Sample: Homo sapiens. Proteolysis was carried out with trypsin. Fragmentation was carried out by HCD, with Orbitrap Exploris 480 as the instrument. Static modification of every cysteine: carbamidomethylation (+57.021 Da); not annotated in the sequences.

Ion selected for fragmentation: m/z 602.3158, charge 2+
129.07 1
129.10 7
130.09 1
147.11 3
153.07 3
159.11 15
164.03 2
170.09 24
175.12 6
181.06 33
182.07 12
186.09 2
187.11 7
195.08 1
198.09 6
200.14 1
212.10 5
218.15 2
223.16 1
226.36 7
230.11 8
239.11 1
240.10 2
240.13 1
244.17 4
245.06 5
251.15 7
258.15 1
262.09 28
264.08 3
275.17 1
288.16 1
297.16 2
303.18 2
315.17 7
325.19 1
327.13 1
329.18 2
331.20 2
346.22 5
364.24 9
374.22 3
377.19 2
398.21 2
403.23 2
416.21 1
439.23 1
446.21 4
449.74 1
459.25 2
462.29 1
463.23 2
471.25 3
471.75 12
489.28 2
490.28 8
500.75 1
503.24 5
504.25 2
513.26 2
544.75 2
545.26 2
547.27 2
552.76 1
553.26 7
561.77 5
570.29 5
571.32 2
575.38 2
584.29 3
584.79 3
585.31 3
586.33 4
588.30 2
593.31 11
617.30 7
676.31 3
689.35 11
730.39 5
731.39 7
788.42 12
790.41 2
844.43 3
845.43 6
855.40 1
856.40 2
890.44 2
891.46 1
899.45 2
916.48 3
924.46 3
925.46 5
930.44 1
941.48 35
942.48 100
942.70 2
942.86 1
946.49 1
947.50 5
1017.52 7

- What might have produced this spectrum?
  SVTQVTEQSPK
Posterior probability: 0.99

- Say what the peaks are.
  - 129.10: y1-18
- 130.09: y1-17
- 147.11: y1
- 159.11: a2
- 187.11: b2
- 244.17: y2
- 288.16: b3
- 331.20: y3
- 416.21: b4
- 449.74: y8-18^2+
- 459.25: y4
- 500.75: y9-17^2+
- 570.29: y5-18
- 588.30: y5
- 593.31: prec-18^2+
- 689.35: y6
- 788.42: y7
- 856.40: b8-17
- 899.45: y8-17
- 916.48: y8
- 1017.52: y9

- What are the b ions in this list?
  b2, b3 and b4.

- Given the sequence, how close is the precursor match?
  The deviation from the calculated m/z of 602.3144 is +2.3 ppm.

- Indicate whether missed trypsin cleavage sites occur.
  Missed sites: 0.